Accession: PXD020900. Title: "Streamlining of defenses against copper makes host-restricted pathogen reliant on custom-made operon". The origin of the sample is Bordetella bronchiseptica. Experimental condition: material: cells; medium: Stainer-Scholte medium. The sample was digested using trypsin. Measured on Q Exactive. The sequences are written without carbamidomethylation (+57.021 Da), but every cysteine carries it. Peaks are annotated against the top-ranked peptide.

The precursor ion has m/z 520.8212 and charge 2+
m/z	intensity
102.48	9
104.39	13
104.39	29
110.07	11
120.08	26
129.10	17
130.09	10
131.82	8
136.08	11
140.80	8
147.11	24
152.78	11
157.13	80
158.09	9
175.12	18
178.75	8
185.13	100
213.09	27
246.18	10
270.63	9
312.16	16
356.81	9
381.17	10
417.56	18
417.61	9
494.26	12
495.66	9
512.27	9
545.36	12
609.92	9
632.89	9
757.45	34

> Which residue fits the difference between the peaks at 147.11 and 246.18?
The peaks are 99.07 apart, matching valine (V) with residue mass 99.07.

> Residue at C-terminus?
Lysine, K.

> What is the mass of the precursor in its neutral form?
The calculation (m/z − 1.00728) × 2 returns 1039.628 Da.

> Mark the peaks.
{"y1": 147.11, "y2": 246.18, "y5": 545.36, "y7": 757.45, "b2": 185.13, "y1-H2O": 129.10, "y1-NH3": 130.09, "a2": 157.13, "int(PD)": 213.09, "int(VPD)": 312.16, "int(PDVSL)": 512.27}

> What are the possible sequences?
ALVPDVSLVK
Conf.: 99%